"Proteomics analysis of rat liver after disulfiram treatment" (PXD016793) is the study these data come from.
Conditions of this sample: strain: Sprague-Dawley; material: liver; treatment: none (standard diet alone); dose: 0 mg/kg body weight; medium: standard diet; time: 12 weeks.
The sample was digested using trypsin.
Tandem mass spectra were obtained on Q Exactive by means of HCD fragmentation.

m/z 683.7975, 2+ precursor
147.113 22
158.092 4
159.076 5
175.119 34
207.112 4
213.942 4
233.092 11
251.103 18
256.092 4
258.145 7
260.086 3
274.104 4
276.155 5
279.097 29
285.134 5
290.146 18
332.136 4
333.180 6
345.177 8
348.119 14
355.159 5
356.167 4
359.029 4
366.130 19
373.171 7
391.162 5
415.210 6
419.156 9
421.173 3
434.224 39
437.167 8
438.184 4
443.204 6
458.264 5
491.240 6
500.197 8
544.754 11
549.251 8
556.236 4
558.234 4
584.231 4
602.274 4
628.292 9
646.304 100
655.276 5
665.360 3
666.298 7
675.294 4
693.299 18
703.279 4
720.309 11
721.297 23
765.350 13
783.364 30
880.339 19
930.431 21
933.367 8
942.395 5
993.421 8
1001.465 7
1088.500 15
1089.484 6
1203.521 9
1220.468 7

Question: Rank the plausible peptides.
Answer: YDSAFHPDTGEK
Estimated confidence: near certain

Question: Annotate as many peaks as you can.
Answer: y6 (646.304), y4 (434.224), y7 (783.364), b2 (279.097), b6 (721.297), y1 (147.113), y8 (930.431), b3 (366.130), a2 (251.103), a6 (693.299), y10 (1088.500), b3-H2O (348.119), y7-H2O (765.350), y10^2+ (544.754), y6-H2O (628.292), b4-H2O (419.156), y11 (1203.521), y5 (549.251), b8 (933.367), b4 (437.167), int PDTGE (500.197), y9 (1001.465), y2-H2O (258.145), y3 (333.180), int SAFH (443.204), y2 (276.155), int SA (159.076), int FH (285.134), precursor-NH3^2+ (675.294), y11^2+ (602.274), a5 (556.236), int DSA-H2O (256.092), int DSA (274.104), b5 (584.231), b6-H2O (703.279), int DSAF (421.173)